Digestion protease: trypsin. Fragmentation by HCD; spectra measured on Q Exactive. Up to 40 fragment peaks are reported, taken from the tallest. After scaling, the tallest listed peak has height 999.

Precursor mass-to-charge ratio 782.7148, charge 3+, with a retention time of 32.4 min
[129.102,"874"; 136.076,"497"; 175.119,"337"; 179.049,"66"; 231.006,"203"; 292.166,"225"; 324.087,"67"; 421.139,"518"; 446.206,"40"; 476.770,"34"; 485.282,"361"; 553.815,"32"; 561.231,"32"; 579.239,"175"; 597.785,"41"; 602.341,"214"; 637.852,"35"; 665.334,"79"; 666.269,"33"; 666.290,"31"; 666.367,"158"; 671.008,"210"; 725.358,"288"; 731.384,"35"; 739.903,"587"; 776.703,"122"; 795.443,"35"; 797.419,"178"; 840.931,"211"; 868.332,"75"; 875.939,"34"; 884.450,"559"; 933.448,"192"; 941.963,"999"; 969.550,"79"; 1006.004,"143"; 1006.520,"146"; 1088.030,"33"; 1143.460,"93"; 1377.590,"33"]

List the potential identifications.
#1 GDYKDSSDFGAPHPQVQSVRR - 99%

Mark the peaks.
{"y1": 175.119, "y8": 969.550, "y8^2": 485.282, "y9^2": 553.815, "y10^2": 602.341, "y11^2": 637.852, "y12^2": 666.367, "y13^2": 739.903, "y14^2": 797.419, "y15^2": 840.931, "y16^2": 884.450, "y17^2": 941.963, "y18^2": 1006.004, "y18^3": 671.008, "y19^3": 725.358, "b5": 579.239, "b6": 666.269, "b8": 868.332, "b11": 1143.460, "b13": 1377.590, "y8-NH3^2": 476.770, "y13-NH3^2": 731.384, "y16-NH3^2": 875.939, "y17-NH3^2": 933.448, "b4-H2O": 446.206, "b5-H2O": 561.231, "precursor-H2O^3": 776.703, "YK internal": 292.166, "Y immonium": 136.076}